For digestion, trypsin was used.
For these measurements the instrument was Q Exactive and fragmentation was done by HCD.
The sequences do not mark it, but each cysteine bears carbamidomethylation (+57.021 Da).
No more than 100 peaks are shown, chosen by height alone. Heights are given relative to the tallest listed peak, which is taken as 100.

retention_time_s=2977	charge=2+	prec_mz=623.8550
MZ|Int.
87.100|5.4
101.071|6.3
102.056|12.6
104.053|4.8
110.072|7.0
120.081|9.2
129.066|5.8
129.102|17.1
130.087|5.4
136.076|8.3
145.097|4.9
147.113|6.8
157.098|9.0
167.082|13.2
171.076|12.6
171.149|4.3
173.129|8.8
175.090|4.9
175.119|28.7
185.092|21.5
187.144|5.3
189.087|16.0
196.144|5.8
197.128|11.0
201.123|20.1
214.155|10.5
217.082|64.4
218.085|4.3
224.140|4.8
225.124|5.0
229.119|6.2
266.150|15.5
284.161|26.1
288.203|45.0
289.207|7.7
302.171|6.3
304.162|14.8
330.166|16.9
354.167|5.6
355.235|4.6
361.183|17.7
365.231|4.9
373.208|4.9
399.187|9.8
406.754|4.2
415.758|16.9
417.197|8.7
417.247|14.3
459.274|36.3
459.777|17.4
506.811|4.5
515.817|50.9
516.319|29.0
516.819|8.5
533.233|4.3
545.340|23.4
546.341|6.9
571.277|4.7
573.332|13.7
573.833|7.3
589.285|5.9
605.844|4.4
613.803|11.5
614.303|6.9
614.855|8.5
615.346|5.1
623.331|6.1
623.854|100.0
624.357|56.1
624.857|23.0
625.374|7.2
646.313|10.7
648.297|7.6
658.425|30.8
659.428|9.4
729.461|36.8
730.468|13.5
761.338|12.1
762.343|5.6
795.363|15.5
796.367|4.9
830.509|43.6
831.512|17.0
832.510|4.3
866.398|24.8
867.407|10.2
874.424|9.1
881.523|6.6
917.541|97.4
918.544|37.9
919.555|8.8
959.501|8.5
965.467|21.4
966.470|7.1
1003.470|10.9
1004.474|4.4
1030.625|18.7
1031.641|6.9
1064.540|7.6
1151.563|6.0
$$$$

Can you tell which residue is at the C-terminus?
That is arginine (R).

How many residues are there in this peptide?
The peptide has 11 residues.

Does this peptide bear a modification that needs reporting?
None.

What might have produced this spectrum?
TDISTALKEIR
ID confidence: secure
Could also be: none

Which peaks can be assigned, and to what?
175.12 y1+ +R
288.20 y2+ +I
417.25 y3+ +E
545.34 y4+ +K
658.43 y5+ +L
729.46 y6+ +A
365.23 y6++
830.51 y7+ +T
415.76 y7++
917.54 y8+ +S
459.27 y8++
1030.63 y9+ +I
515.82 y9++
573.33 y10++ +D
217.08 b2+ +TD
330.17 b3+ +I
417.20 b4+ +S
589.29 b6+ +TA
959.50 b9+ +LKE
406.75 y7-H2O++
506.81 y9-H2O++
399.19 b4-H2O+
571.28 b6-H2O+
189.09 a2+
302.17 a3+
615.35 p-NH3++
623.85 p++
173.13 int IS-CO
201.12 int IS
229.12 int DI
373.21 int ISTA
102.06 immonium E
218.09 b2+ isotope
289.21 y2+ isotope
459.78 y8++ isotope
516.32 y9++ isotope
516.82 y9++ 2nd isotope
546.34 y4+ isotope
573.83 y10++ isotope
624.36 p++ isotope
624.86 p++ 2nd isotope
659.43 y5+ isotope
730.47 y6+ isotope
831.51 y7+ isotope
832.51 y7+ 2nd isotope
918.54 y8+ isotope
919.56 y8+ 2nd isotope

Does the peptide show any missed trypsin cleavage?
The sequence shows 1: after K8.